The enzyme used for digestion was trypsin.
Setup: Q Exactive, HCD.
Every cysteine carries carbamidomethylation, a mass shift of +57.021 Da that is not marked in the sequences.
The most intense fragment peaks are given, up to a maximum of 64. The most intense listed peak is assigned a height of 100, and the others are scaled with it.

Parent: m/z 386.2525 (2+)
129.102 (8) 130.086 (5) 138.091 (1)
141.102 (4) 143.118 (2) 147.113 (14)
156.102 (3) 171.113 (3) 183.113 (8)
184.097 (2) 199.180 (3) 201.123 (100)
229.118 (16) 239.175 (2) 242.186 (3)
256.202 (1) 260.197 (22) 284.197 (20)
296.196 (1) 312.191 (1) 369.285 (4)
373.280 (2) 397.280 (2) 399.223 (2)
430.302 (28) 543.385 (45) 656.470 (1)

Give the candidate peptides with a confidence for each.
DLLGIIK
Confidence: 0.95
Other possibilities: none close

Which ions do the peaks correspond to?
201.12  a2
543.39  y5
430.30  y4
260.20  y2
284.20  internal-LLG
229.12  b2
147.11  y1
129.10  y1-18
130.09  y1-17
242.19  y2-18
171.11  internal-LG
373.28  y3
397.28  internal-LLGI
143.12  internal-LG-28
399.22  b4
656.47  y6

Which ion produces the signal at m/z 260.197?
The peak at m/z 260.197 comes from y2, that is, the last 2 residues (IK), charge 1+.

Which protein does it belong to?
Small ribosomal subunit protein mS31 (MRPS31, Q92665), residues 98 to 104; it is shared, with other genes numbering 1.

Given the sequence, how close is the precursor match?
Theory gives m/z 386.2524; the error is then +0.3 ppm.

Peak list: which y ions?
y1, y2, y3, y4, y5 and y6.